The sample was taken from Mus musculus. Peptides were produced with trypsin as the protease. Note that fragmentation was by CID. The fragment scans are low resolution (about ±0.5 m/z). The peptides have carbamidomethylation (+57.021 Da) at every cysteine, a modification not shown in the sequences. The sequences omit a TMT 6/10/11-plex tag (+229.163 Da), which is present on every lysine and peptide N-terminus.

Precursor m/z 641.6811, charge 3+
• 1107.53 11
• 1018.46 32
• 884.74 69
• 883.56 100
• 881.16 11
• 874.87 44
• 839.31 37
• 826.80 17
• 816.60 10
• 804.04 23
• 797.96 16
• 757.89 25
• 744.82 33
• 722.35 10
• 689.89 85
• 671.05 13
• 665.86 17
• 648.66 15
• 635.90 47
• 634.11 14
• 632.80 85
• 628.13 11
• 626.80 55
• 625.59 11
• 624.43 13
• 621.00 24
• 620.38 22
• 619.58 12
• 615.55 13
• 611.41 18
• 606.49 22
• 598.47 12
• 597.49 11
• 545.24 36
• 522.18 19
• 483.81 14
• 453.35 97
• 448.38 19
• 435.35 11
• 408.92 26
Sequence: VTN(+0.98)RDIICQIAYAR
Assignment confidence: high
Modified residues: deamidation on N3; Chemical formula: C80[13C]4H140N23[15N]O25S; Theoretical neutral mass: 1922.0247 Da; Matched intensity: 31%; Bonds covered: 9 of 13; Observed mass: 1922.021 Da
Peaks accounted for:
• 1107.53 11 y9
• 1018.46 32 ?
• 884.74 69 ?
• 883.56 100 ?
• 881.16 11 ?
• 874.87 44 b13++
• 839.31 37 b12++
• 826.80 17 ?
• 816.60 10 b5
• 804.04 23 ?
• 797.96 16 y13++
• 757.89 25 b11++
• 744.82 33 ?
• 722.35 10 b10++
• 689.89 85 y11++
• 671.05 13 ?
• 665.86 17 b9++
• 648.66 15 ?
• 635.90 47 prec-H2O+++
• 634.11 14 ?
• 632.80 85 ?
• 628.13 11 ?
• 626.80 55 ?
• 625.59 11 ?
• 624.43 13 ?
• 621.00 24 ?
• 620.38 22 ?
• 619.58 12 ?
• 615.55 13 ?
• 611.41 18 ?
• 606.49 22 ?
• 598.47 12 ?
• 597.49 11 ?
• 545.24 36 b3
• 522.18 19 b7++
• 483.81 14 ?
• 453.35 97 ?
• 448.38 19 ?
• 435.35 11 ?
• 408.92 26 ?